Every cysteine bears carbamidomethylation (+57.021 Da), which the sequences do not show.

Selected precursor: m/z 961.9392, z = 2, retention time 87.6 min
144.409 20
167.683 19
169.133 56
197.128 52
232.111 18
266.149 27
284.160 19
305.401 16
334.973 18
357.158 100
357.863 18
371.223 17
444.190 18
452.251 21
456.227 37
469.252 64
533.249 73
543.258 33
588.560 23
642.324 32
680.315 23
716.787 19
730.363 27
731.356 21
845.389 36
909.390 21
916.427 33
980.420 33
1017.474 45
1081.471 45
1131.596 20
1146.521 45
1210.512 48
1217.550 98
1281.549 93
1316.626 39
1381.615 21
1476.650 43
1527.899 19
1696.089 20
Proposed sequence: VSPVCVAETADNFPGGM(+15.99)R
Conf.: confident, 98%
Lower-ranked matches: none in contention
Formula: C80H127N23O28S2
Calculated monoisotopic mass: 1921.8662 Da
Error: -1.2 ppm
Bond coverage: 9 of 17
Observed mass: 1921.864 Da
Order taken from the database: V1-P3, V4-C5, D11-N12, P14-R18
Fragment matches: 533.249 [y5]; 680.315 [y6]; 909.390 [y8]; 980.420 [y9]; 1081.471 [y10]; 1210.512 [y11]; 1281.549 [y12]; 284.160 [b3]; 543.258 [b5]; 642.324 [b6]; 469.252 [y5-CH4SO]; 730.363 [y7-CH4SO]; 845.389 [y8-CH4SO]; 916.427 [y9-CH4SO]; 1017.474 [y10-CH4SO]; 1146.521 [y11-CH4SO]; 1217.550 [y12-CH4SO]; 1316.626 [y13-CH4SO]; 1476.650 [y14-CH4SO]; 266.149 [b3-H2O]; 357.158 [internal PVC]; 444.190 [internal SPVC]; 456.227 [internal PVCV]

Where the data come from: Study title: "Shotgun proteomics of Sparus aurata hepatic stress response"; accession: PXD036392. The sample analysed here came from Sparus aurata. enzyme=trypsin. Data acquired on Q Exactive.